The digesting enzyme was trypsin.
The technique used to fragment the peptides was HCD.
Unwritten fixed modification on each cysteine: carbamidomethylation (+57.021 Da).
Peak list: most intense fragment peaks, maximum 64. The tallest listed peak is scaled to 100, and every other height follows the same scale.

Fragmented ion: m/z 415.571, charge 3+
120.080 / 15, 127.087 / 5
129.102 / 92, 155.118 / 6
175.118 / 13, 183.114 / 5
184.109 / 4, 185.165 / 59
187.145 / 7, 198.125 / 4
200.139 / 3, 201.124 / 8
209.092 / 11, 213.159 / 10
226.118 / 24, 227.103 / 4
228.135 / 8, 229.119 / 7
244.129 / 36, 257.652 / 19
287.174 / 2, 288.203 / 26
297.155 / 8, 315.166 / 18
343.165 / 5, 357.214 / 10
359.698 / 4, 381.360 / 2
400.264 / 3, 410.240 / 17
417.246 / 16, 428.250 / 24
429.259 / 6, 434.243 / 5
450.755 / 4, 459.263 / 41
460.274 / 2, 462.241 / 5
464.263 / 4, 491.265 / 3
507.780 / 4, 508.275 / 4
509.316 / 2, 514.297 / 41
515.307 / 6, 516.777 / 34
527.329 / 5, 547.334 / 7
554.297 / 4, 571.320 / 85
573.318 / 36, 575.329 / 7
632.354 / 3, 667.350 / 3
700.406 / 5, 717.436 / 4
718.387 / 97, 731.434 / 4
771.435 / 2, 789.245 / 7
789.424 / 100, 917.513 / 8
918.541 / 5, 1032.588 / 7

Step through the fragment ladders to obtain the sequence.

The 3+ precursor ion, m/z 415.571, has neutral mass 1243.691 Da.

y ladder from the C-terminus, baseline water + proton = 19.018:
y1 175.118: +156.100 = R
y2 288.203: +113.085 = L/I
y3 417.246: +129.043 = E
y4 514.297: +97.051 = P
y5 571.320: +57.023 = G
y6 718.387: +147.067 = F
y7 789.424: +71.037 = A
y8 917.513: +128.089 = K
Spacing between the final y ion and MH+: 327.19 = a gap, not read here

So far the sequence reads <327.19>KAFGPELR, with masses in place of the unread parts. L = Leu or Ile.

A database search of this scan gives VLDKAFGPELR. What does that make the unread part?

VLD weighs 327.179, for the gap of 327.19.
Calculated mass 1243.692 Da; observed 1243.691 Da.

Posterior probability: 99%
Peak assignments: 175.118 [y1 +R], 288.203 [y2 +L], 417.246 [y3 +E], 514.297 [y4 +P], 257.652 [y4++], 571.320 [y5 +G], 718.387 [y6 +F], 359.698 [y6++], 789.424 [y7 +A], 917.513 [y8 +K], 459.263 [y8++], 516.777 [y9++ +D], 573.318 [y10++ +L], 213.159 [b2 +VL], 554.297 [y5-NH3], 185.165 [a2], 200.139 [internal KA], 201.124 [internal LD-CO], 209.092 [internal PE-H2O], 227.103 [internal PE], 229.119 [internal LD], 244.129 [internal DK], 315.166 [internal DKA], 357.214 [internal LDK], 428.250 [internal LDKA], 120.080 [immonium F]